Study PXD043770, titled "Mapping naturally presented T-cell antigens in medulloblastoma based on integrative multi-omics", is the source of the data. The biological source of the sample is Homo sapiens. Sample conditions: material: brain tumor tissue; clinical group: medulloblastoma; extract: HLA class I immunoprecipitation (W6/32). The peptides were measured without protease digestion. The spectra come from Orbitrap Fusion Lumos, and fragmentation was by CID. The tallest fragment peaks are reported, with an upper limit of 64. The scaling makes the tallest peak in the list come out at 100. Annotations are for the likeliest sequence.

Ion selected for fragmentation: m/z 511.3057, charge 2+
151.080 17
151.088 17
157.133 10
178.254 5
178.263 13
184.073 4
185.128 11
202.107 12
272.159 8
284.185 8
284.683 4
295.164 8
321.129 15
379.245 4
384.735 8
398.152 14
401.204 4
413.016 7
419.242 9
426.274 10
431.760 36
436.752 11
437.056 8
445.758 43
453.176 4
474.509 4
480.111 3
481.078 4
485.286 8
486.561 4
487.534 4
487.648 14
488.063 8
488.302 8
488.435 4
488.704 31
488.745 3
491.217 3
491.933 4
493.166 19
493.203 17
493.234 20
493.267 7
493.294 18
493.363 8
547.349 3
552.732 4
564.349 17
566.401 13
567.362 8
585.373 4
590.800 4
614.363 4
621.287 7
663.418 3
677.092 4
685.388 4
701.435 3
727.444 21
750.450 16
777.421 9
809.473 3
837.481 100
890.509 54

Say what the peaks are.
{"157.133": "a2", "185.128": "b2", "272.159": "b3", "295.164": "y2", "419.242": "y7(2+)", "436.752": "b8-H2O(2+)", "445.758": "b8(2+)", "564.349": "y4", "614.363": "b6", "663.418": "y5", "727.444": "b7", "750.450": "y6", "837.481": "y7", "890.509": "b8"}

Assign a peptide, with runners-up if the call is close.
{"AISSVRLYI": "99%"}

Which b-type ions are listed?
b2, b3, b6, b7 and b8.